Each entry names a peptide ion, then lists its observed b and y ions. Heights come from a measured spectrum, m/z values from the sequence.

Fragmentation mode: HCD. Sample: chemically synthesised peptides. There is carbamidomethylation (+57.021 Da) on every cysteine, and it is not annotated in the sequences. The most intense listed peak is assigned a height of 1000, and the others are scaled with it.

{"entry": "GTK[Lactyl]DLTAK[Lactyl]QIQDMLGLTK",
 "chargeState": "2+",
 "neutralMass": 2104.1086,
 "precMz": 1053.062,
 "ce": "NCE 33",
 "mz": [147.113,159.076,248.160,359.193,361.245,418.266,474.219,531.350,587.304,662.391,759.388,777.417,905.476,1018.560,1146.619,1328.706,1346.735,1417.772,1518.820,1631.904,1746.931],
 "intensity": [527,164,403,342,106,883,433,355,134,303,122,854,656,735,678,126,811,763,1000,234,156],
 "assignment": ["y1","b2","y2","b3","y3","y4","b4","y5","b5","y6","b7","y7","y8","y9","y10","b11","y11","y12","y13","y14","y15"]}

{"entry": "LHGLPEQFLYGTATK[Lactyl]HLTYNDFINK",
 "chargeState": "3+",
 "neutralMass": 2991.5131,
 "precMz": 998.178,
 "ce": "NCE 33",
 "mz": [147.113,251.150,261.156,261.158,308.172,374.240,421.256,457.224,521.308,913.441,1127.573,1198.625,1264.632,1794.902],
 "intensity": [177,803,369,369,1000,123,167,100,126,92,211,96,116,133],
 "assignment": ["y1","b2","y2","y4^2","b3","y3","b4","y7^2","y4","y7","y9","b10","y10","y15"]}

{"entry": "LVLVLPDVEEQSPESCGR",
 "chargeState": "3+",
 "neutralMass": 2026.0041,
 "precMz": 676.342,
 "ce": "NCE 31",
 "mz": [175.119,213.160,232.140,326.244,353.153,392.171,396.669,425.312,479.203,525.219,538.396,589.741,608.246,639.275,705.298,745.315,750.476,792.331,801.857,849.544,920.389,978.587,1049.432,1178.474,1235.688,1277.543,1392.570,1489.622],
 "intensity": [354,965,98,555,609,40,74,383,269,29,205,24,126,44,1000,147,17,481,60,90,196,50,169,87,17,64,25,51],
 "assignment": ["y1","b2","y2","b3","y6^2","y3","y7^2","b4","y4","y9^2","b5","y10^2","y5","y11^2","y6","y13^2","b7","y7","y14^2","b8","y8","b9","y9","y10","b11","y11","y12","y13"]}

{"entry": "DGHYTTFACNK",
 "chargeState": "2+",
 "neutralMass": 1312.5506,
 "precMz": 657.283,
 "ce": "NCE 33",
 "mz": [147.113,173.056,261.156,310.115,421.186,447.193,473.178,492.223,571.258,574.226,599.769,639.292,675.273,740.340,822.342,841.387,893.379,1004.451,1053.409,1167.452],
 "intensity": [269,10,237,1000,262,10,233,230,168,120,40,122,83,215,92,478,135,432,39,14],
 "assignment": ["y1","b2","y2","b3","y3","b8^2","b4","y4","y9^2","b5","y10^2","y5","b6","y6","b7","y7","b8","y8","b9","b10"]}

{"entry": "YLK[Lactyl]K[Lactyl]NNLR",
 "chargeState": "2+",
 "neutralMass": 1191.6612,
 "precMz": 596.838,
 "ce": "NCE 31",
 "mz": [175.119,277.155,288.203,358.706,402.246,458.764,477.271,509.782,515.306,516.289,677.387,716.405,791.430,916.521,1018.557,1029.605],
 "intensity": [218,155,84,6,89,406,204,3,127,427,14,829,6,1000,3,145],
 "assignment": ["y1","b2","y2","y5^2","y3","y6^2","b3","b7^2","y7^2","y4","b4","y5","b5","y6","b7","y7"]}